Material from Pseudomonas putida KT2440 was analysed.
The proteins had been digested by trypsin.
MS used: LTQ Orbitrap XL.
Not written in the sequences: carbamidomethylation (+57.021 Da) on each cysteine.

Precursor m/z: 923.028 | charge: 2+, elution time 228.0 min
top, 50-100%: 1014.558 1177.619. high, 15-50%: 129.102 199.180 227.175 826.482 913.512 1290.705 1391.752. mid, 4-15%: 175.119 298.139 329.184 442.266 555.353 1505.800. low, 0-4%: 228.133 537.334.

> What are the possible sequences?
LLLNTLYTSPAALLGER (confidence 99%)

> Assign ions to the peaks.
175.119 [y1], 199.180 [a2], 227.175 [b2], 228.133 [int LN], 329.184 [int LNT], 442.266 [int LLNT], 537.334 [b5-H2O], 555.353 [b5], 826.482 [y8], 913.512 [y9], 1014.558 [y10], 1177.619 [y11], 1290.705 [y12], 1391.752 [y13], 1505.800 [y14]